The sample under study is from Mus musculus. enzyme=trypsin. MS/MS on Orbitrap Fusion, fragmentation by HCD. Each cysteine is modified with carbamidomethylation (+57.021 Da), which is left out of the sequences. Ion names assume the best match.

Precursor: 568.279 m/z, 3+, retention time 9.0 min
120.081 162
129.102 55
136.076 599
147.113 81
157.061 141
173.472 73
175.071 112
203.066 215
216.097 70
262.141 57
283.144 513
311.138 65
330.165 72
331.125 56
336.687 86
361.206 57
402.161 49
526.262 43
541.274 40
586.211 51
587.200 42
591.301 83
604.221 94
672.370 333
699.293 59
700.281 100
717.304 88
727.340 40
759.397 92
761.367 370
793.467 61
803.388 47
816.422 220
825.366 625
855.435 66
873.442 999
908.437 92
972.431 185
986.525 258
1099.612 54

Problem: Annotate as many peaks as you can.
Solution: 147.113 -> y1; 672.370 -> y5; 336.687 -> y5^2; 759.397 -> y6; 816.422 -> y7; 873.442 -> y8; 986.525 -> y9; 1099.612 -> y10; 203.066 -> b2; 604.221 -> b6; 717.304 -> b7; 129.102 -> y1-H2O; 855.435 -> y8-H2O; 586.211 -> b6-H2O; 587.200 -> b6-NH3; 699.293 -> b7-H2O; 700.281 -> b7-NH3; 175.071 -> a2; 216.097 -> NT internal; 330.165 -> TDL internal; 331.125 -> NTD internal; 402.161 -> DANT internal; 526.262 -> PK(+114.04)GE internal

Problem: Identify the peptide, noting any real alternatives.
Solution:
  SDANTDLIGGSPK(+114.04)GEK | 0.99

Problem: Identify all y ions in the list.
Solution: y1, y5, y6, y7, y8, y9 and y10.

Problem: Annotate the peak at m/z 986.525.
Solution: m/z 986.525: y9, the last 9 residues (IGGSPKGEK), charge 1+.

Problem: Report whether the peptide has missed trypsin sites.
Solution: None present.